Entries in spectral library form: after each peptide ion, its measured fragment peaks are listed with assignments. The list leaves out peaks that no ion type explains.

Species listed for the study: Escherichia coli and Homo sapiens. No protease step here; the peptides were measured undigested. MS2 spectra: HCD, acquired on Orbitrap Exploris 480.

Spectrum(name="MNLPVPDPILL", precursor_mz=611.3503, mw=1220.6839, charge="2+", msms=[(132.102,208,"y1"),(169.134,173,"int(PV-CO)"),(183.149,320,"int(LP-CO)"),(197.129,224,"int(PV)"),(211.145,297,"int(LP)"),(213.087,196,"int(PD)"),(245.186,646,"y2"),(246.091,999,"b2"),(310.140,235,"int(PDP)"),(324.228,137,"int(PIL)"),(359.175,359,"b3"),(409.208,396,"int(PVPD)"),(423.224,407,"int(PDPI)"),(455.324,175,"y4"),(456.229,145,"b4"),(527.303,92,"a5"),(536.308,207,"int(PDPIL)"),(555.297,381,"b5"),(619.343,162,"int(PVPDPI)"),(667.405,231,"y6"),(767.376,394,"b7"),(864.422,224,"b8"),(960.490,104,"b9-NH3"),(977.513,216,"b9")])
Probability correct: 0.99

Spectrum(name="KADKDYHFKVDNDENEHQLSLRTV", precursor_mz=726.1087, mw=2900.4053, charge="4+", msms=[(110.071,768,"immonium H"),(315.166,149,"b3"),(477.281,261,"y8^2"),(503.243,221,"b8^2"),(540.278,153,"b5-H2O"),(558.288,200,"b5"),(567.291,257,"b9^2"),(575.353,437,"y5"),(590.287,237,"y15^3"),(616.826,128,"b10^2"),(663.343,176,"y11^2"),(688.436,689,"y6"),(721.857,653,"precursor-NH3^4"),(722.110,999,"precursor-NH3^4 isotope"),(722.364,735,"precursor-NH3^4 2nd isotope"),(738.666,174,"b18^3"),(777.879,162,"y13^2"),(778.381,171,"y13^2 isotope"),(782.051,257,"y19^3"),(816.494,633,"y7"),(835.393,352,"y14^2"),(858.409,235,"b7"),(863.094,153,"y21^3"),(876.413,127,"y15-NH3^2"),(884.929,488,"y15^2"),(901.433,266,"y22^3"),(925.113,418,"y23^3"),(948.976,405,"y16^2"),(953.560,216,"y8"),(974.939,252,"b16^2"),(1005.478,181,"b8"),(1022.510,224,"y17^2")])
Probability correct: 0.99

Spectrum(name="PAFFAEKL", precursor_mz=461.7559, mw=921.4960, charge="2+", msms=[(120.081,319,"immonium F"),(132.102,133,"y1"),(141.102,802,"a2"),(169.097,999,"b2"),(219.113,150,"int(AF)"),(240.135,390,"int(EK-H2O)"),(258.145,97,"int(EK)"),(260.197,448,"y2"),(267.148,93,"int(FF-CO)"),(295.144,147,"int(FF)"),(316.166,348,"b3"),(366.181,275,"int(AFF)"),(389.240,127,"y3"),(437.218,83,"int(AFFA)"),(495.223,106,"int(FFAE)"),(506.276,112,"a5"),(534.271,145,"b5"),(607.346,288,"y5"),(663.315,135,"b6"),(754.414,504,"y6"),(825.451,450,"y7")])
Probability correct: 0.99

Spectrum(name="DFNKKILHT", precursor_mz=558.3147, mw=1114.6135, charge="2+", msms=[(110.071,791,"immonium H"),(120.081,282,"immonium F"),(235.108,999,"a2"),(239.114,283,"y2-H2O"),(257.125,484,"y2"),(263.102,245,"b2"),(427.260,173,"y7^2"),(490.276,168,"b8-NH3^2"),(492.334,169,"int(KILH)"),(498.785,674,"b8^2"),(500.801,192,"y8^2"),(549.308,387,"precursor-H2O^2"),(549.807,447,"precursor-NH3^2"),(611.389,266,"y5"),(739.492,174,"y6"),(746.421,170,"b6"),(853.531,199,"y7"),(859.510,206,"b7")])
Probability correct: 0.99